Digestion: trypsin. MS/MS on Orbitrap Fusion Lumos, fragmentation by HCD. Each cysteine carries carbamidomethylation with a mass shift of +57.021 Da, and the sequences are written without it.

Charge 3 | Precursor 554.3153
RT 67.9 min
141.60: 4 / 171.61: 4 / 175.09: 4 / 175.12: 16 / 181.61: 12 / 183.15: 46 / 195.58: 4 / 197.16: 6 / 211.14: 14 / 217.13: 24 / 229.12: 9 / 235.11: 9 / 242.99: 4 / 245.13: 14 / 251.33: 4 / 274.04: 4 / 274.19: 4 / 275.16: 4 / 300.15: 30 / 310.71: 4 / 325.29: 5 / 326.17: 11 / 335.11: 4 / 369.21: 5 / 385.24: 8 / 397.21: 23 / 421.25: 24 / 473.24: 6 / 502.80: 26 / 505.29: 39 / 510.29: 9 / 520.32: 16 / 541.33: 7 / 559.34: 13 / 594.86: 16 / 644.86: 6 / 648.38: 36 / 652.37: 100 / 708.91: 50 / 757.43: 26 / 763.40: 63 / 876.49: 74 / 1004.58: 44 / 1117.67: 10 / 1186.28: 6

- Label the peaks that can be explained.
  175.12 is y(1); 183.15 is int PI-CO; 211.14 is int PI; 217.13 is a(2); 229.12 is int ID; 245.13 is b(2); 274.19 is y(2); 300.15 is int IDA; 326.17 is int PID; 397.21 is int PIDA; 421.25 is y(3); 473.24 is b(4); 502.80 is y(8)++; 505.29 is y(13)+++; 510.29 is int PIDAI; 520.32 is y(4); 559.34 is y(9)++; 594.86 is y(10)++; 648.38 is y(5); 652.37 is y(11)++; 708.91 is y(12)++; 757.43 is y(13)++; 763.40 is y(6); 876.49 is y(7); 1004.58 is y(8); 1117.67 is y(9)

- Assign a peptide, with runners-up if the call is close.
  #1 FPIDAIKLDQVFVR (0.99)